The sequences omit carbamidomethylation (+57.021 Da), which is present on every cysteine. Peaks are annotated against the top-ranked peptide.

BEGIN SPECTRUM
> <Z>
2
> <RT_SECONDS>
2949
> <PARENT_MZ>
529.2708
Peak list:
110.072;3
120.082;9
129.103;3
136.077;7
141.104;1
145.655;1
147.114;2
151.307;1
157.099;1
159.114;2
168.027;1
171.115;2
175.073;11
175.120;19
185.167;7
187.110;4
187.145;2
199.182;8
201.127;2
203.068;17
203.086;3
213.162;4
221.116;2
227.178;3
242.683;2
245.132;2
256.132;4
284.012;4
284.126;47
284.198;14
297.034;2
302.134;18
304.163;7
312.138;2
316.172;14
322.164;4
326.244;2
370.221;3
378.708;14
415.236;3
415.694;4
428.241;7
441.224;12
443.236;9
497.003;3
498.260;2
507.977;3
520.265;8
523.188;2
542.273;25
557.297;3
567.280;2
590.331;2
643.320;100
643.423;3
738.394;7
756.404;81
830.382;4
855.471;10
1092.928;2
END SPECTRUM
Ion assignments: 110.072 [imm. H] | 159.114 [int. SV-CO] | 175.073 [a2] | 175.120 [y1] | 185.167 [int. VL-CO] | 187.110 [int. SV] | 203.068 [b2] | 213.162 [int. VL] | 284.126 [b3-H2O] | 302.134 [b3] | 304.163 [y2] | 322.164 [y5 2+] | 378.708 [y6 2+] | 428.241 [y7 2+] | 441.224 [y3] | 498.260 [b5-H2O] | 520.265 [prec-H2O 2+] | 542.273 [y4] | 643.320 [y5] | 738.394 [y6-H2O] | 756.404 [y6] | 855.471 [y7]
First choice: DSVLTTHER (confidence 99%)
Intensity explained: 74%
Organism: Homo sapiens
Residues whose order the peaks leave open: D1-S2

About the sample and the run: Source organism: Homo sapiens. Fragmentation method: HCD.